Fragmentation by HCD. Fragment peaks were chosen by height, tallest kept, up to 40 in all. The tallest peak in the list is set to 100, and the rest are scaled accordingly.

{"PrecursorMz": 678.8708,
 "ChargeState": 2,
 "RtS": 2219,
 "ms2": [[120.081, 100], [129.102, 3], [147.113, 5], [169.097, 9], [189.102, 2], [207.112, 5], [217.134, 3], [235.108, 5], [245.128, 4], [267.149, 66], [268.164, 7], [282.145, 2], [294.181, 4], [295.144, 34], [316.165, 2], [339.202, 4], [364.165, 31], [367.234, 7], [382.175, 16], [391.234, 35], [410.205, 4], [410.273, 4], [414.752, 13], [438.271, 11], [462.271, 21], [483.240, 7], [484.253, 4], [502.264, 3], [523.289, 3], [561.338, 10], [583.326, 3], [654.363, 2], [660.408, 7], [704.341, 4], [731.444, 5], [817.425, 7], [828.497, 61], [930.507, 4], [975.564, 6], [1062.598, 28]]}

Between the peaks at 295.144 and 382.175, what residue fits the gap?
The residue matching the gap of 87.031 is serine (S), residue mass 87.032.

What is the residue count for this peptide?
Residue count: 12.

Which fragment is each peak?
y1 (147.113); y2 (294.181); y3 (391.234); y4 (462.271); y5 (561.338); y6 (660.408); y7 (731.444); y8 (828.497); y8^2 (414.752); y9 (975.564); y10 (1062.598); b2 (295.144); b3 (382.175); y1-H2O (129.102); y10-NH3^2 (523.289); b3-H2O (364.165); a2 (267.149); int PA (169.097); int FS-CO (207.112); int FP-CO (217.134); int FS (235.108); int FP (245.128); int PAV (268.164); int FPA (316.165); int PAVV (367.234); int PAVVA (438.271); imm F (120.081)

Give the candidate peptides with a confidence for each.
FFSFPAVVAPFK
Reliability: 0.99